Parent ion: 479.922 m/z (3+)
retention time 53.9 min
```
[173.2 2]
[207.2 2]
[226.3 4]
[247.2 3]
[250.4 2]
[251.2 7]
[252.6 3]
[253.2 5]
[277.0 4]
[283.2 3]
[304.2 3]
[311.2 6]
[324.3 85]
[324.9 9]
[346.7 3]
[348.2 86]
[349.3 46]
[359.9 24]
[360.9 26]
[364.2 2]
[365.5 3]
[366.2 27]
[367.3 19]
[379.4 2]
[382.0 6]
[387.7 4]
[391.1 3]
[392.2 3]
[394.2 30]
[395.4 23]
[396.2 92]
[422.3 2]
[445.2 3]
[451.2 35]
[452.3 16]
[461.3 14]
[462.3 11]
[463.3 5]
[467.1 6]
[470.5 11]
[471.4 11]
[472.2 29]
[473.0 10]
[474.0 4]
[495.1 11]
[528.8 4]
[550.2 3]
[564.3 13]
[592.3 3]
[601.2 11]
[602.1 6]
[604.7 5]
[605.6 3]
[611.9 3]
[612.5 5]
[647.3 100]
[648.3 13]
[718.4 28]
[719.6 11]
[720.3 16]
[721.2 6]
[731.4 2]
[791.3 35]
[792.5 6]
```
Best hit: FYALPQAPQQFK [very high]
Calculated mass: 1436.7452 Da
Intensity explained: 53%
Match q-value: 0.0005
Measured neutral mass: 1436.744 Da
Ion assignments:
```
[173.2 2] = unassigned
[207.2 2] = unassigned
[226.3 4] = unassigned
[247.2 3] = unassigned
[250.4 2] = unassigned
[251.2 7] = unassigned
[252.6 3] = unassigned
[253.2 5] = unassigned
[277.0 4] = unassigned
[283.2 3] = unassigned
[304.2 3] = unassigned
[311.2 6] = b2
[324.3 85] = y5^2+
[324.9 9] = unassigned
[346.7 3] = unassigned
[348.2 86] = unassigned
[349.3 46] = unassigned
[359.9 24] = y6^2+
[360.9 26] = b6^2+
[364.2 2] = b3-H2O
[365.5 3] = unassigned
[366.2 27] = unassigned
[367.3 19] = unassigned
[379.4 2] = unassigned
[382.0 6] = b3
[387.7 4] = unassigned
[391.1 3] = unassigned
[392.2 3] = unassigned
[394.2 30] = unassigned
[395.4 23] = unassigned
[396.2 92] = b7^2+
[422.3 2] = y3
[445.2 3] = unassigned
[451.2 35] = unassigned
[452.3 16] = unassigned
[461.3 14] = unassigned
[462.3 11] = unassigned
[463.3 5] = unassigned
[467.1 6] = unassigned
[470.5 11] = unassigned
[471.4 11] = unassigned
[472.2 29] = y8^2+
[473.0 10] = unassigned
[474.0 4] = unassigned
[495.1 11] = b4
[528.8 4] = y9^2+
[550.2 3] = y4
[564.3 13] = y10^2+ or a5
[592.3 3] = b5
[601.2 11] = unassigned
[602.1 6] = unassigned
[604.7 5] = unassigned
[605.6 3] = unassigned
[611.9 3] = unassigned
[612.5 5] = unassigned
[647.3 100] = y5
[648.3 13] = y5 iso1
[718.4 28] = y6
[719.6 11] = y6 iso1
[720.3 16] = b6
[721.2 6] = b6 iso1
[731.4 2] = unassigned
[791.3 35] = b7
[792.5 6] = b7 iso1
```

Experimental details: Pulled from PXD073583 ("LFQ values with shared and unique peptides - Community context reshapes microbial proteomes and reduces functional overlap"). Experimental condition: medium: YCFA medium. Protease used: trypsin. Frag. method: CID. Expect fragment mass errors of up to 0.5 m/z.